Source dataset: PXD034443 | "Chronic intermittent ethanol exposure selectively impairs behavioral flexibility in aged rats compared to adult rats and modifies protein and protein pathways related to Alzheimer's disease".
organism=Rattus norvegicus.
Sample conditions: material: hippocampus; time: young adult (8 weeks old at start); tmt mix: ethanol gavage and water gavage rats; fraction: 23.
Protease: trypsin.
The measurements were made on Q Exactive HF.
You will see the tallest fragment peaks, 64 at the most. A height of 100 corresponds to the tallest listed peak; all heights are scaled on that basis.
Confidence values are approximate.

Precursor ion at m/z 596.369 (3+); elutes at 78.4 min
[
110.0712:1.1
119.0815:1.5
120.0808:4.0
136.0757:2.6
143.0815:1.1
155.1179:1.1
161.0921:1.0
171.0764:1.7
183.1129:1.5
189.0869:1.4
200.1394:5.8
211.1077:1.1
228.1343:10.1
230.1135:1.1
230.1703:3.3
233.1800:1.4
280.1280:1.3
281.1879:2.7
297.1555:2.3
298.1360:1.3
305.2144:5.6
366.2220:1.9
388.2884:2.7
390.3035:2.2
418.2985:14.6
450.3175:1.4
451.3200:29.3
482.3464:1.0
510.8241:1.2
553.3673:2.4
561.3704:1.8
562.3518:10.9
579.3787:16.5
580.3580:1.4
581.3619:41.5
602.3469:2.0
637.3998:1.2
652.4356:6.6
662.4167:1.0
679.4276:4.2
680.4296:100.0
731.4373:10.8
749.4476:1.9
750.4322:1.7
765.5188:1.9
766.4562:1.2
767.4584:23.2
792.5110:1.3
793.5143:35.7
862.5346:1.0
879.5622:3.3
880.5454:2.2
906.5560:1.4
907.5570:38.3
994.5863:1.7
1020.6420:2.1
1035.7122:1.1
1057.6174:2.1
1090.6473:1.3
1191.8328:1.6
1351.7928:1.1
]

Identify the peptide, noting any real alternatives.
1) (+304.21)-LYVINISTQK(+304.21) [very strong, 99%]

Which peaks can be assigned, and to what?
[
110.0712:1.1 ?
119.0815:1.5 ?
120.0808:4.0 ?
136.0757:2.6 imm Y
143.0815:1.1 ?
155.1179:1.1 ?
161.0921:1.0 int. ST-CO
171.0764:1.7 int. ST-H2O
183.1129:1.5 ?
189.0869:1.4 int. ST
200.1394:5.8 int. IN-CO
211.1077:1.1 ?
228.1343:10.1 int. IN
230.1135:1.1 int. TQ
230.1703:3.3 ?
233.1800:1.4 ?
280.1280:1.3 ?
281.1879:2.7 ?
297.1555:2.3 ?
298.1360:1.3 ?
305.2144:5.6 whole tag
366.2220:1.9 ?
388.2884:2.7 ?
390.3035:2.2 a1
418.2985:14.6 b1
450.3175:1.4 ?
451.3200:29.3 y1
482.3464:1.0 ?
510.8241:1.2 ?
553.3673:2.4 a2
561.3704:1.8 y2-H2O
562.3518:10.9 y2-NH3
579.3787:16.5 y2
580.3580:1.4 ?
581.3619:41.5 b2
602.3469:2.0 ?
637.3998:1.2 ?
652.4356:6.6 a3
662.4167:1.0 b3-H2O
679.4276:4.2 ?
680.4296:100.0 b3
731.4373:10.8 ?
749.4476:1.9 y4-H2O
750.4322:1.7 y4-NH3
765.5188:1.9 a4
766.4562:1.2 ?
767.4584:23.2 y4
792.5110:1.3 ?
793.5143:35.7 b4
862.5346:1.0 y5-H2O
879.5622:3.3 a5
880.5454:2.2 y5
906.5560:1.4 ?
907.5570:38.3 b5
994.5863:1.7 y6
1020.6420:2.1 b6
1035.7122:1.1 ?
1057.6174:2.1 ?
1090.6473:1.3 b7-NH3
1191.8328:1.6 ?
1351.7928:1.1 y9-H2O
]